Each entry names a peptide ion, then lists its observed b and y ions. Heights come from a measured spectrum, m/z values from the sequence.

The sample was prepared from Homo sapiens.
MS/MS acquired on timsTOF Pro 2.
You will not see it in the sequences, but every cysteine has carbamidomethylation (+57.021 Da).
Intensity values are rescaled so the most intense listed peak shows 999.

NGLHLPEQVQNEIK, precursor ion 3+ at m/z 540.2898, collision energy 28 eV
381.201 <648> = b7^2
389.239 <406> = y3
422.215 <461> = b4
503.282 <241> = y4
535.299 <571> = b5
599.327 <746> = y10^2
631.341 <922> = y5
632.352 <494> = b6
667.857 <680> = y11^2
730.409 <999> = y6
761.394 <461> = b7
858.468 <252> = y7
889.453 <560> = b8
987.511 <527> = y8
988.521 <384> = b9

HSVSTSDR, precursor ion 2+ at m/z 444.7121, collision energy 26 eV
225.098 <62> = b2
324.167 <248> = b3
377.178 <62> = y3
411.199 <277> = b4
478.226 <56> = y4
565.258 <378> = y5
599.278 <124> = b6
664.326 <982> = y6
714.305 <169> = b7
751.358 <999> = y7

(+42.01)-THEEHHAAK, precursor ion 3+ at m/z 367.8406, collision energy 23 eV
213.627 <982> = y4^2
218.150 <353> = y2
281.124 <92> = b2
289.187 <520> = y3
407.167 <445> = b6^2
410.167 <495> = b3
411.199 <697> = y7^2
426.246 <999> = y4
442.686 <546> = b7^2
478.204 <403> = b8^2
479.728 <965> = y8^2
539.210 <403> = b4
563.305 <84> = y5
676.269 <235> = b5
692.347 <193> = y6
813.327 <185> = b6
821.390 <311> = y7

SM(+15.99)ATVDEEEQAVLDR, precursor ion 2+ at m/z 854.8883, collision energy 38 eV
235.075 <264> = b2
290.146 <509> = y2
306.112 <999> = b3
403.230 <460> = y3
407.159 <774> = b4
502.298 <509> = y4
506.228 <519> = b5
573.336 <431> = y5
621.255 <392> = b6
701.394 <255> = y6
750.297 <98> = b7
830.437 <235> = y7
879.340 <215> = b8
959.479 <284> = y8
1008.383 <215> = b9
1088.522 <108> = y9
1203.549 <108> = y10
1302.617 <245> = y11
1403.665 <274> = y12

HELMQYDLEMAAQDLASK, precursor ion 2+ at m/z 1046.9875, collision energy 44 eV
267.109 <359> = b2
380.193 <484> = b3
418.266 <827> = y4
511.233 <172> = b4
639.292 <999> = b5
661.352 <671> = y6
732.389 <312> = y7
917.382 <780> = b7
1063.509 <375> = y10

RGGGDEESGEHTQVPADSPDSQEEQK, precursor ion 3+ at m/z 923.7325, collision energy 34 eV
443.200 <146> = b5
556.224 <146> = b11^2
606.747 <559> = b12^2
670.777 <346> = b13^2
720.311 <999> = b14^2
748.347 <360> = y6
845.338 <506> = b9
863.374 <599> = y7
1011.425 <333> = b20^2
1047.459 <373> = y9
1330.576 <133> = y12

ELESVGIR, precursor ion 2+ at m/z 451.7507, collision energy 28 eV
243.134 <24> = b2
288.203 <109> = y2
345.224 <379> = y3
372.177 <215> = b3
444.293 <144> = y4
531.325 <999> = y5
660.367 <660> = y6
773.452 <28> = y7

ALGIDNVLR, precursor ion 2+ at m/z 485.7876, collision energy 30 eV
242.150 <243> = b3
288.203 <493> = y2
387.271 <291> = y3
501.314 <631> = y4
616.341 <576> = y5
729.425 <347> = y6
786.447 <999> = y7
899.531 <69> = y8

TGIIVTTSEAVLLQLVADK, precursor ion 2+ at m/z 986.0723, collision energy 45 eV
272.160 <640> = b3
333.177 <431> = y3
385.245 <766> = b4
432.245 <598> = y4
484.313 <999> = b5
545.329 <347> = y5
585.361 <341> = b6
673.388 <287> = y6
686.408 <245> = b7
773.440 <180> = b8
786.472 <485> = y7
899.556 <347> = y8
902.483 <323> = b9
973.520 <78> = b10
998.624 <275> = y9
1069.662 <437> = y10
1072.589 <144> = b11
1285.736 <138> = y12

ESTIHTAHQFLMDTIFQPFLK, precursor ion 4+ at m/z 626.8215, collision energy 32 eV
260.197 <698> = y2
407.265 <602> = y3
503.241 <999> = b9^2
504.318 <356> = y4
568.273 <356> = b5
576.775 <630> = b10^2
633.317 <287> = b11^2
756.351 <397> = b13^2
779.445 <287> = y6

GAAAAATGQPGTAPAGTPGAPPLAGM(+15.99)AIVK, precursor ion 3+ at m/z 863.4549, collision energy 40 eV
246.181 <490> = y2
271.140 <294> = b4
342.177 <429> = b5
359.265 <67> = y3
413.214 <67> = b6
430.302 <153> = y4
458.270 <472> = y9^2
506.797 <999> = y10^2
514.262 <257> = b7
542.315 <227> = y11^2
571.283 <141> = b8
577.338 <74> = y5
619.352 <515> = y13^2
634.359 <147> = y6
669.876 <215> = y14^2
699.342 <405> = b9
705.396 <233> = y7
782.432 <129> = y17^2
796.395 <123> = b10
818.480 <264> = y8
853.416 <239> = b11
915.533 <257> = y9
945.511 <460> = y21^2
954.464 <61> = b12
1009.541 <343> = y22^2
1012.586 <472> = y10
1025.501 <67> = b13
1083.623 <221> = y11
1140.645 <135> = y12
1237.697 <208> = y13
1576.771 <67> = b20